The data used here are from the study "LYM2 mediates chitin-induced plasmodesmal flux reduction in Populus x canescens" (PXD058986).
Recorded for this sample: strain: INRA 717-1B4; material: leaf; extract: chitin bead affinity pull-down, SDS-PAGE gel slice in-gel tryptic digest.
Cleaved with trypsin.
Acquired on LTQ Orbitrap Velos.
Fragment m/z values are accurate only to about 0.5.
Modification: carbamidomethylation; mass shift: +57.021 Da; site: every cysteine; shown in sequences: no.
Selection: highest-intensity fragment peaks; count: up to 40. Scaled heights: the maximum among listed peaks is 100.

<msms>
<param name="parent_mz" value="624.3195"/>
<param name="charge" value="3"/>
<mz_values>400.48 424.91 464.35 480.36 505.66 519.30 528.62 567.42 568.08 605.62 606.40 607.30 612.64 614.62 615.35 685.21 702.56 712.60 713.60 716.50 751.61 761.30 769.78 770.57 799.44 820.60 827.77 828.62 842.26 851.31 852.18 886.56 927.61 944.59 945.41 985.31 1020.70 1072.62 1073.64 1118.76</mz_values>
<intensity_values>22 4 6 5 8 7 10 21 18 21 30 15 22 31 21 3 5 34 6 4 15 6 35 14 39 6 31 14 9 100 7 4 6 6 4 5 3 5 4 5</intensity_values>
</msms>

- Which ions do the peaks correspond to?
  400.48 (y7(2+)); 528.62 (y9(2+) or b9-17(2+)); 605.62 (y15(3+)); 615.35 (y5); 702.56 (y6); 712.60 (y12(2+)); 769.78 (y13(2+)); 799.44 (y7); 842.26 (y14-18(2+) or y14-17(2+)); 851.31 (y14(2+)); 927.61 (y8); 944.59 (b8); 945.41 (b8 iso1); 1072.62 (b9); 1073.64 (b9 iso1)

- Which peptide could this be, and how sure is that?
    GIYNYGFEKPSAIQQR, probability 99%